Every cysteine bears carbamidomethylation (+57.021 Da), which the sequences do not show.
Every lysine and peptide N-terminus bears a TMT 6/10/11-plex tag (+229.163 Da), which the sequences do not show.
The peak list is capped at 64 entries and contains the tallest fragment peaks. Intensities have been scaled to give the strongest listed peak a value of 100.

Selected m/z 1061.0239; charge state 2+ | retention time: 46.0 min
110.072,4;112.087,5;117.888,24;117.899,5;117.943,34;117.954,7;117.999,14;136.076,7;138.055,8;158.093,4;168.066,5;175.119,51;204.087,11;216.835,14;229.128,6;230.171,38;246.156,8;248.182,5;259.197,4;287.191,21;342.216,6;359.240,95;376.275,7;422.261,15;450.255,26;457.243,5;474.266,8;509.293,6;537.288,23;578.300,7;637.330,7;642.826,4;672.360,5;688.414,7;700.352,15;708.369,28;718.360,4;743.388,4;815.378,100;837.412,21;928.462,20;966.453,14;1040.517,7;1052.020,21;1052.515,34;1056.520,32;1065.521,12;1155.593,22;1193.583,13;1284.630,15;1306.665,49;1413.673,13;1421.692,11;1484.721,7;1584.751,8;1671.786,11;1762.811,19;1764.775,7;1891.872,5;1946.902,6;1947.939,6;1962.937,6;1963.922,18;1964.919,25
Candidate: GYSYDLQVEEAYDLAR (99%)
Modified residues: only the fixed ones; Explained intensity: 77%; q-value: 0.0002; From protein: Proteasome subunit beta type-5 (Psmb5, P28075); Location: 201-216; Precursor neutral mass: 2120.033 Da; Order not fixed by the main ion series: none
Peak annotations: 112.087 = imm(R-NH3), 136.076 = imm(Y), 158.093 = y1-NH3, 175.119 = y1, 229.128 = y2-NH3, 230.171 = tag ion, 246.156 = y2, 259.197 = a1, 287.191 = b1, 342.216 = y3-NH3, 359.240 = y3, 422.261 = a2, 450.255 = b2, 457.243 = y4-NH3, 474.266 = y4, 509.293 = a3, 537.288 = b3, 637.330 = y5, 672.360 = a4, 700.352 = b4, 708.369 = y6, 815.378 = b5, 837.412 = y7, 928.462 = b6, 966.453 = y8, 1052.020 = p-H2O²⁺, 1052.515 = p-NH3²⁺, 1056.520 = b7, 1065.521 = y9, 1155.593 = b8, 1193.583 = y10, 1284.630 = b9, 1306.665 = y11, 1413.673 = b10, 1421.692 = y12, 1484.721 = b11, 1584.751 = y13, 1671.786 = y14, 1762.811 = b13

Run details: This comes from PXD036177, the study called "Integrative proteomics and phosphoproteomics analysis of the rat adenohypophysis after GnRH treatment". Material from Rattus norvegicus was analysed. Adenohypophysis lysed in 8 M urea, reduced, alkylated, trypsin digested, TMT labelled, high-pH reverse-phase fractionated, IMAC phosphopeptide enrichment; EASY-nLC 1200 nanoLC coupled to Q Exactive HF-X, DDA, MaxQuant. The digest was prepared with trypsin. Fragmentation was carried out by HCD.